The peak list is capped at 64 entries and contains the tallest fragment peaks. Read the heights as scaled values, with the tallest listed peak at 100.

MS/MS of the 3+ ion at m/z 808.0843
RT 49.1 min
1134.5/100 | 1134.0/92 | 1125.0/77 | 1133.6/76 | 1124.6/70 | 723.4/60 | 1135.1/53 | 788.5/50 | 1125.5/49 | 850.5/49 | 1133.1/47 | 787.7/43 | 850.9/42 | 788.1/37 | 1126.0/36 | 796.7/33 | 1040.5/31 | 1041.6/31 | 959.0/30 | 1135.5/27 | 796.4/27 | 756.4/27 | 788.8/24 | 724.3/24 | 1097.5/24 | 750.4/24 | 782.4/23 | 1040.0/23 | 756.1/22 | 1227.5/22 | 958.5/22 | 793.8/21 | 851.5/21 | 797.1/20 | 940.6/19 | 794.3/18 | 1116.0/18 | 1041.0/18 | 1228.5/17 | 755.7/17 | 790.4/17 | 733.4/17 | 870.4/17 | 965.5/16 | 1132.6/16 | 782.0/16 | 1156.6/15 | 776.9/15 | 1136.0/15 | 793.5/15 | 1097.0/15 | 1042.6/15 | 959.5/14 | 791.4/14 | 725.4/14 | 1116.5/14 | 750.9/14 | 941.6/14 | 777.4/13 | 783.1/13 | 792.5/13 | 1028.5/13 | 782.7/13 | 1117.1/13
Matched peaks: 776.9 [y14++], 850.5 [y15++ +F], 959.0 [y17++ +SE], 1040.0 [y18++ +Y], 723.4 [b4], 870.4 [b5 +F], 1028.5 [b7 +GT], 1156.6 [b8 +Q], 1227.5 [b9 +A], 733.4 [b11++ +HT], 1125.0 [b18++], 724.3 [b4 isotope], 1228.5 [b9 isotope]
Sequence: [+229.1629]-NYSEFGTQAHTGQLQSIRR (very strong, 99%)
Modified residues: a TMT 6/10/11-plex tag on the N-terminus; Formula: C101[13C]4H165N32[15N]O33; Explained intensity: 21%; Source protein: Beta-crystallin A2 (CRYBA2, P26444); Protein positions: 176-194; Observed mass: 2421.231 Da; Order taken from the database: S3-E4, G6-T7, H10-T11, G12-R18

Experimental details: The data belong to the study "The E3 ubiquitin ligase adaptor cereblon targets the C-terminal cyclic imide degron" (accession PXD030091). The study's record names Homo sapiens and Bos taurus. Conditions of this sample: material: eye lens; extract: tryptic peptides, high-pH reversed-phase fraction; fraction: 4. Protein digestion was performed with trypsin. Fragmentation: CID; instrument: Orbitrap Fusion Lumos. Low-resolution MS/MS; allow 0.5 m/z on fragment masses.